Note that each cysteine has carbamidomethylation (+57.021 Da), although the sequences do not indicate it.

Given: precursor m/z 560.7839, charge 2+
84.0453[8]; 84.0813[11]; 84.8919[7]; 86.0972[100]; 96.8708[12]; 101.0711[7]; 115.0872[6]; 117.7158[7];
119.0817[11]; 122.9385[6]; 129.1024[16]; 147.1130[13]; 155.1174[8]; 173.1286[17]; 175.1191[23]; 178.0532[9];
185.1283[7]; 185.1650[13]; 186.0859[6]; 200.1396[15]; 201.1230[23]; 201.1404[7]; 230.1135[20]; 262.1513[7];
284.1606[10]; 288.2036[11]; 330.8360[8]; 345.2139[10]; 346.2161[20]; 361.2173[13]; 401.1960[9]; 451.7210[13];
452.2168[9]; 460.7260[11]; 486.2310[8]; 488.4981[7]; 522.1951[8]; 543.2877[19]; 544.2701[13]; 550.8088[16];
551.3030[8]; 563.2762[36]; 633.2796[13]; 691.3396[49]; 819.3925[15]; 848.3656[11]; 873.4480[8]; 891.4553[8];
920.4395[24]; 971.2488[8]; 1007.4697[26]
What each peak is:
Q-NH3 immonium	84.05
L/I immonium	86.10
Q immonium	101.07
a2	173.13
y1	175.12
b2	201.12
TQ internal	230.11
y2	262.15
b3-H2O	284.16
y3	361.22
y7-H2O²⁺	401.20
y8-H2O²⁺	451.72
y8-NH3²⁺	452.22
y8²⁺	460.73
y5	563.28
y6	691.34
y7	819.39
y8	920.44
y9	1007.47
Interpretation: ISTQQSDVSR
Confidence: 0.99
Next best: none in contention
Formula: C44H77N15O19
Error: +1.1 ppm
Matched intensity: 56%
Bond coverage: 8 of 9
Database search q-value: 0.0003
From protein: DNA-directed RNA polymerase I subunit RPA135 (RPA135, P22138)
Observed mass: 1119.553 Da

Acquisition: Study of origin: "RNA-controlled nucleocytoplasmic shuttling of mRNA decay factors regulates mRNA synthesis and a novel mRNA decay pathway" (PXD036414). The origin of the sample is Saccharomyces cerevisiae. The sample: treatment: anti-FLAG pull-down (bait Xrn1-FLAG); extract: SDS-PAGE in-gel tryptic digest. Digestion enzyme: trypsin. Setup: Q Exactive, HCD.